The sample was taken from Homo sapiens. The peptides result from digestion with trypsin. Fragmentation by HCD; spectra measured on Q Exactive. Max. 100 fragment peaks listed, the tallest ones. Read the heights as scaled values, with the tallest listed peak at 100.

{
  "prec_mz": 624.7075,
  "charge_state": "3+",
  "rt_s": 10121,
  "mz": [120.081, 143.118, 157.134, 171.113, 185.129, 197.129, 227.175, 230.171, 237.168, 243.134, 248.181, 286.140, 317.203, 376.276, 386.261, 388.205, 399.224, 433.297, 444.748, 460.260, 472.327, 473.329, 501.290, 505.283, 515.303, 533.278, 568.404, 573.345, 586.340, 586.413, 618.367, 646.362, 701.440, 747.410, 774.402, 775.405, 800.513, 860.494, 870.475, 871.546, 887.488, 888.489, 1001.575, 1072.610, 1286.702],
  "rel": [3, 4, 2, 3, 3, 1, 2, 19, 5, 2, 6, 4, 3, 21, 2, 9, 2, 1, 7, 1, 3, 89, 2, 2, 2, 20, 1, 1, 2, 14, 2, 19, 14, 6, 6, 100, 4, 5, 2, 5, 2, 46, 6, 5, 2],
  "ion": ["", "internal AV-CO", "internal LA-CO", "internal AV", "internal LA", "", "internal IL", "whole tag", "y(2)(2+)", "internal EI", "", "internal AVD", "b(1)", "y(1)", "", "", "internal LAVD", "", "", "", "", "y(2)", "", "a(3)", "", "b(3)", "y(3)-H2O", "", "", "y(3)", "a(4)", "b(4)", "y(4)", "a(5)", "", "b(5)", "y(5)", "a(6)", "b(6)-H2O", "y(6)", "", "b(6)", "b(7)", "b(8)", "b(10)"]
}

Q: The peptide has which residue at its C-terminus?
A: It is lysine (K).

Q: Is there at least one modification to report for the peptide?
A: Yes (a TMT 6/10/11-plex tag on the N-terminus and a TMT 6/10/11-plex tag on K13).

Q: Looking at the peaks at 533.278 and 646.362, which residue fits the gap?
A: Observed difference: 113.084. Matching residue: leucine or isoleucine (L/I). Residue mass: 113.084.

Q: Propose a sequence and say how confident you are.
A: {"(tmt)-SSEIEILAVDLPK(tmt)": "very high"}

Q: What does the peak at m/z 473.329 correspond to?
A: That peak, m/z 473.329, is y(2): the last 2 residues (PK), charge 1+.